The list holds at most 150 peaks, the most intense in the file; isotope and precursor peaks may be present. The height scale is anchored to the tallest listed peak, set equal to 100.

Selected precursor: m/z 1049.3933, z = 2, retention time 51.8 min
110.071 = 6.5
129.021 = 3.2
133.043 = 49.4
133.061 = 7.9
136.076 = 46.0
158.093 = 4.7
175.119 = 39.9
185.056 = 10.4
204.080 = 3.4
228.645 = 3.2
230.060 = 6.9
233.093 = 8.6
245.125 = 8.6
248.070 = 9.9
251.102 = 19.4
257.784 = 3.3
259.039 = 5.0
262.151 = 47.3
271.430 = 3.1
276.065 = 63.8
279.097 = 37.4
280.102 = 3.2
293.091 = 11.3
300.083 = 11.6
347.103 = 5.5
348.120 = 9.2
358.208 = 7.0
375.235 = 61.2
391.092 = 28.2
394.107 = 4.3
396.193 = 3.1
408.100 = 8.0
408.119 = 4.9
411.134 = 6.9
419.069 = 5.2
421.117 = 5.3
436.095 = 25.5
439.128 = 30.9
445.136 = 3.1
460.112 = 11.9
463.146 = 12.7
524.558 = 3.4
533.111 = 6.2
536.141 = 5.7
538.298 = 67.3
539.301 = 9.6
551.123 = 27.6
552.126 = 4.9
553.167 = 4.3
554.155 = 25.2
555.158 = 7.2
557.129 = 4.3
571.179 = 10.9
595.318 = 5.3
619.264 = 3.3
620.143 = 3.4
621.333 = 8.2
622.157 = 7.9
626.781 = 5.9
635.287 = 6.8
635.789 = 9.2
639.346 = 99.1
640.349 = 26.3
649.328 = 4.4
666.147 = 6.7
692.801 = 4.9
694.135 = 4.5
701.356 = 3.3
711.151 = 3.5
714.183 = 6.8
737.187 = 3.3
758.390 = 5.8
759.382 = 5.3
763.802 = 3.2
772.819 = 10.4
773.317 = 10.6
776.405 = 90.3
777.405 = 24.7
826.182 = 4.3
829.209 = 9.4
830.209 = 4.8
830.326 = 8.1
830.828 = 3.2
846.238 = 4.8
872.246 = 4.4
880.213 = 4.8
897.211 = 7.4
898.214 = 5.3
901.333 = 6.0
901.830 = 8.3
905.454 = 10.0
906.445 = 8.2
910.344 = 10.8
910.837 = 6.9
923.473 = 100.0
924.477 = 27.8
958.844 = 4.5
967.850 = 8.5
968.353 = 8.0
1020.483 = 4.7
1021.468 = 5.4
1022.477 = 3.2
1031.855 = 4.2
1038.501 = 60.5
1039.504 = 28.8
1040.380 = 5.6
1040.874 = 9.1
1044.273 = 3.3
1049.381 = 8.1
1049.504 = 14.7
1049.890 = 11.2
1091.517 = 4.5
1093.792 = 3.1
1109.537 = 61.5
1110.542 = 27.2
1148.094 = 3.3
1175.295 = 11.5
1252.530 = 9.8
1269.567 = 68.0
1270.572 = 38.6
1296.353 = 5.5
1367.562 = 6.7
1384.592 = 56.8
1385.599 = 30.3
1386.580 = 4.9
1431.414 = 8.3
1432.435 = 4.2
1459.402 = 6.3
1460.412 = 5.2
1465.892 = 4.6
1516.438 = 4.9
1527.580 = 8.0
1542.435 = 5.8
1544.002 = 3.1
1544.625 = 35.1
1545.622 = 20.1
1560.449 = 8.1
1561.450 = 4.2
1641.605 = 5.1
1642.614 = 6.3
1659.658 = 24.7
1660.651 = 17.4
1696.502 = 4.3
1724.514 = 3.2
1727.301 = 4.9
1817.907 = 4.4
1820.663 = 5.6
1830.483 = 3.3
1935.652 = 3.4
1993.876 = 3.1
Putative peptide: YDC[+57.0215]DC[+57.0215]DC[+57.0215]ADFHTYLSR (99%)
Elemental formula: C86H120N24O32S3 | Precursor error: +2.8 ppm | Organism: Homo sapiens | Residues whose order the peaks leave open: none
Identified fragments:
110.071: H immonium
133.043: C(cam) immonium
136.076: Y immonium
158.093: y1-NH3
175.119: y1
245.125: y2-NH3
248.070: internal-DC[+57.0215]-CO
251.102: a2
262.151: y2
276.065: internal-DC[+57.0215]
279.097: b2
280.102: b2 iso1
347.103: internal-DC[+57.0215]A
358.208: y3-NH3
375.235: y3
391.092: internal-DC[+57.0215]D
411.134: a3
421.117: b3-H2O
436.095: internal-C[+57.0215]DC[+57.0215]
439.128: b3
536.141: b4-H2O
538.298: y4
539.301: y4 iso1
551.123: internal-DC[+57.0215]DC[+57.0215]
552.126: internal-DC[+57.0215]DC[+57.0215] iso1
554.155: b4
555.158: b4 iso1
621.333: y5-H2O
626.781: y10-NH3(2+)
635.287: y10(2+)
635.789: y10(2+) iso1
639.346: y5
640.349: y5 iso1
692.801: y11(2+)
714.183: b5
758.390: y6-H2O
759.382: y6-NH3
772.819: y12(2+)
773.317: y12(2+) iso1
776.405: y6
777.405: y6 iso1
829.209: b6
830.209: b6 iso1
830.326: y13(2+)
830.828: y13(2+) iso1
901.333: y14-H2O(2+)
901.830: y14-NH3(2+)
905.454: y7-H2O
906.445: y7-NH3
910.344: y14(2+)
910.837: y14(2+) iso1
923.473: y7
924.477: y7 iso1
967.850: y15(2+)
968.353: y15(2+) iso1
1020.483: y8-H2O
1021.468: y8-NH3
1022.477: y8-NH3 iso1
1038.501: y8
1039.504: y8 iso1
1040.380: precursor-H2O(2+)
1040.874: precursor-NH3(2+)
1091.517: y9-H2O
1109.537: y9
1110.542: y9 iso1
1252.530: y10-NH3
1269.567: y10
1270.572: y10 iso1
1367.562: y11-NH3
1384.592: y11
1385.599: y11 iso1
1544.625: y12
1545.622: y12 iso1
1642.614: y13-NH3
1659.658: y13
1660.651: y13 iso1

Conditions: Organism of origin: Homo sapiens. Conditions of this sample: clinical group: histologically normal; time: adult; material: retina; extract: basic reversed-phase peptide fractionation; method: basic reversed-phase fractionation, LTQ Orbitrap Elite; fraction: 04. Protease used: trypsin. Method used for fragmentation: HCD.